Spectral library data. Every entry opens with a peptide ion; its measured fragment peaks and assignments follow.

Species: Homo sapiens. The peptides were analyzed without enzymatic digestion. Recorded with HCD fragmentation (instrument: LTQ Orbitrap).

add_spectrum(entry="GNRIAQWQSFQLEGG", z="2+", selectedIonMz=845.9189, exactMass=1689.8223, peakList=[
    (120.081,48.1,"immonium F"),
    (130.065,14.3),
    (133.061,13.9,"y2"),
    (159.091,46.7,"immonium W"),
    (169.060,22.4),
    (197.128,15.6),
    (207.112,30.4,"internal-SF-CO"),
    (214.154,15.2,"internal-QL-CO"),
    (215.138,33.2,"internal-LE-CO"),
    (225.123,12.1,"internal-LE-H2O"),
    (235.107,22.5,"internal-SF"),
    (242.149,16.1,"internal-QL"),
    (243.133,54.8,"internal-LE"),
    (244.092,44.6,"y3-H2O"),
    (276.133,36.2,"internal-FQ"),
    (298.118,19.1),
    (315.144,29.5,"internal-QW"),
    (328.172,35.4,"b3"),
    (363.165,33.8,"internal-QSF"),
    (371.191,12.3,"internal-QLE"),
    (375.186,12.6,"y4"),
    (441.255,22.3,"b4"),
    (484.298,12.7,"a5"),
    (512.294,41.2,"b5"),
    (521.264,13.4,"b9++"),
    (612.357,22.4,"a6"),
    (640.352,100.0,"b6"),
    (798.436,46.6,"a7"),
    (826.430,58.3,"b7"),
    (926.494,38.3,"a8"),
    (954.488,99.7,"b8"),
    (1013.525,28.1,"a9"),
    (1023.508,20.4,"b9-H2O"),
    (1041.520,50.7,"b9"),
    (1160.593,63.3,"a10"),
    (1188.588,54.2,"b10"),
    (1288.651,51.3,"a11"),
    (1316.646,65.1,"b11"),
    (1401.735,37.7,"a12"),
    (1429.729,14.6,"b12")
])
Chance of being right: 99%